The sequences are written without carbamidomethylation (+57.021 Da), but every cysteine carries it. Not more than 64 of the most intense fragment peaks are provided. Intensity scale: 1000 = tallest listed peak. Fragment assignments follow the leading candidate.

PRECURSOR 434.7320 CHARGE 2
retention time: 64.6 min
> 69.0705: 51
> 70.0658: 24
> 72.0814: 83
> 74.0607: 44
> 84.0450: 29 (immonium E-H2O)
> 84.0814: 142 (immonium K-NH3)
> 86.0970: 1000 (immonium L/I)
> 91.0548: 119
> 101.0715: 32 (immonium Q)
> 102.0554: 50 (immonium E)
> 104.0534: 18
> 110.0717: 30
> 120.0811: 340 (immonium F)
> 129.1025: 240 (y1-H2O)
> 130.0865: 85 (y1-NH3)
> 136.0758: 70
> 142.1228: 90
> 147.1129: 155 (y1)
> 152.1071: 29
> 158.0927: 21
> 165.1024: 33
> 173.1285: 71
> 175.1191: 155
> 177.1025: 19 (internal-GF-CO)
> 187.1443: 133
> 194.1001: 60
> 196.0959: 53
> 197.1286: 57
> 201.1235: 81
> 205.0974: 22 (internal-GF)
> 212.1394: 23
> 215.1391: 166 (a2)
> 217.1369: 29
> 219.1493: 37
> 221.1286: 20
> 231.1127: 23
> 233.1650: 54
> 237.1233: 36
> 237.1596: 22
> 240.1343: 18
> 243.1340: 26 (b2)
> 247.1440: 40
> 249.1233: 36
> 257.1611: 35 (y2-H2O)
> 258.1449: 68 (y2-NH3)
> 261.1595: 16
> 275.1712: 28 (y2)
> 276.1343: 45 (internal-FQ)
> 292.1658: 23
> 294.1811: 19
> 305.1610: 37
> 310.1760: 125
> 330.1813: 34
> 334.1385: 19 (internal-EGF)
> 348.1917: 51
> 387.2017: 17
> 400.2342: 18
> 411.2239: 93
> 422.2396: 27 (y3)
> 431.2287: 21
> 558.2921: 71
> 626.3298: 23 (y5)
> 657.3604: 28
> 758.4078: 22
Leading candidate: LEGFFQK
Certainty: fairly confident
Other contenders: none in contention
Chemical formula: C42H61N9O11; Calculated mass: 867.4491 Da; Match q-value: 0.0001; Measured neutral mass: 867.449 Da

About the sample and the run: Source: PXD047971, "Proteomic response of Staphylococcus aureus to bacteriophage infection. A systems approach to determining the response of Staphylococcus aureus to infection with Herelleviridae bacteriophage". Source species: Staphylococcus aureus. Digestion: trypsin. Mass spectrometer: Q Exactive HF.